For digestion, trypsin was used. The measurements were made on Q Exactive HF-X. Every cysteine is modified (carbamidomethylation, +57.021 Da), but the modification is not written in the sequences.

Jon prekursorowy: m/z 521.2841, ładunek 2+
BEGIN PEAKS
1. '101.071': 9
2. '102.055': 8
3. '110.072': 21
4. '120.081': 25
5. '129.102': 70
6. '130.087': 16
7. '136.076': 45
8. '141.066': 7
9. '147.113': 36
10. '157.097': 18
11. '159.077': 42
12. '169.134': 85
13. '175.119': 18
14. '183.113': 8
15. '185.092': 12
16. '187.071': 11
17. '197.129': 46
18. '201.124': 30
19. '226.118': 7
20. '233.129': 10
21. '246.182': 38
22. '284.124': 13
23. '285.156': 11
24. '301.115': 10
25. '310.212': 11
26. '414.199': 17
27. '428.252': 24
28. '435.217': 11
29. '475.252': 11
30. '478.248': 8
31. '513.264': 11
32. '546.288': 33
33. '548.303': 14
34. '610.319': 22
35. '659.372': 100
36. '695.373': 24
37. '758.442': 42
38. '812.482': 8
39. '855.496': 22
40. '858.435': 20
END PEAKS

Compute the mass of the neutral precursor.
1040.554 Da, found by subtracting 1.00728 from the m/z and multiplying the difference by 2.

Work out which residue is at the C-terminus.
It is lysine (K).

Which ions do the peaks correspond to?
147.113 -> y1 +K | 246.182 -> y2 +V | 475.252 -> y4 +ND | 546.288 -> y5 +A | 659.372 -> y6 +I | 758.442 -> y7 +V | 855.496 -> y8 +P | 428.252 -> y8²⁺ | 187.071 -> b2 +DA | 284.124 -> b3 +P | 129.102 -> y1-H2O | 130.087 -> y1-NH3 | 159.077 -> a2 | 301.115 -> internal AND | 310.212 -> internal PVI | 414.199 -> internal IAND | 610.319 -> internal PVIAND

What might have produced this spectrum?
DAPVIANDVK, 0.99

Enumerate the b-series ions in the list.
b2 and b3.

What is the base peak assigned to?
At m/z 659.372 the ion is y6, which denotes the last 6 residues (IANDVK), charge 1+.

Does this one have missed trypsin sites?
Zero.